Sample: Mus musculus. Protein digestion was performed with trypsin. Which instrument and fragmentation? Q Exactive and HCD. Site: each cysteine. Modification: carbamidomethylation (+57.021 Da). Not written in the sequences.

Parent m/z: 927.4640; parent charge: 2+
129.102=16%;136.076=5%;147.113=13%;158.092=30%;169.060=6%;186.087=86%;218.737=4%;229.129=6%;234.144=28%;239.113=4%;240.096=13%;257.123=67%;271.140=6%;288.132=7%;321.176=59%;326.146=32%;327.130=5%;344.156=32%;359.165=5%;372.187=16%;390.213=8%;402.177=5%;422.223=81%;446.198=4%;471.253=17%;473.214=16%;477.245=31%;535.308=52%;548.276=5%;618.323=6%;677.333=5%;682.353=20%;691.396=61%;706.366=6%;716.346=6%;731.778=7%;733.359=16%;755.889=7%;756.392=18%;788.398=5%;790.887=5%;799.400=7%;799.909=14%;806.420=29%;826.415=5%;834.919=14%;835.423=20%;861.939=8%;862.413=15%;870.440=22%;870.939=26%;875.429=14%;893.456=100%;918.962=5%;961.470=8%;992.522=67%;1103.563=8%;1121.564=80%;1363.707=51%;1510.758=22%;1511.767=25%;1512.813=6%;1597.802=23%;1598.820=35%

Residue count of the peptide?
17 amino acid residues.

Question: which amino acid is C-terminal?
K, lysine.

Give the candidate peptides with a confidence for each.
{"NAASFK(gg)EVSDGVLTSSK": "secure, 99%"}

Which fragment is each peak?
- 129.102: y1-H2O+
- 147.113: y1+
- 158.092: a2+
- 169.060: b2-NH3+
- 186.087: b2+
- 229.129: a3+
- 234.144: y2+
- 239.113: b3-H2O+
- 240.096: b3-NH3+
- 257.123: b3+
- 321.176: y3+
- 326.146: b4-H2O+
- 327.130: b4-NH3+
- 344.156: b4+
- 372.187: internal-K(gg)E
- 390.213: internal-FK(gg)
- 422.223: y4+
- 471.253: internal-K(gg)EV
- 473.214: b5-H2O+
- 477.245: internal-SFK(gg)
- 535.308: y5+
- 618.323: internal-FK(gg)EV
- 682.353: y12++
- 691.396: y7+
- 733.359: b6+
- 755.889: y13++
- 790.887: y14-NH3++
- 799.400: y14++
- 806.420: y8+
- 826.415: y15-NH3++
- 834.919: y15++
- 835.423: y15++ 13C
- 870.440: y16++
- 870.939: y16++ 13C
- 893.456: y9+
- 961.470: b8+
- 992.522: y10+
- 1103.563: y11-H2O+
- 1121.564: y11+
- 1363.707: y12+
- 1510.758: y13+
- 1511.767: y13+ 13C
- 1597.802: y14+

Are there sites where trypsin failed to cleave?
No, none.

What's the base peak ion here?
The m/z 893.456 peak is y9+, meaning the last 9 residues (SDGVLTSSK), charge 1+.

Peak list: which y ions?
y1, y2, y3, y4, y5, y7, y8, y9, y10, y11, y12, y13, y14, y15 and y16.

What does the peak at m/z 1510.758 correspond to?
For m/z 1510.758, the assignment is y13+: the last 13 residues (FKEVSDGVLTSSK), charge 1+.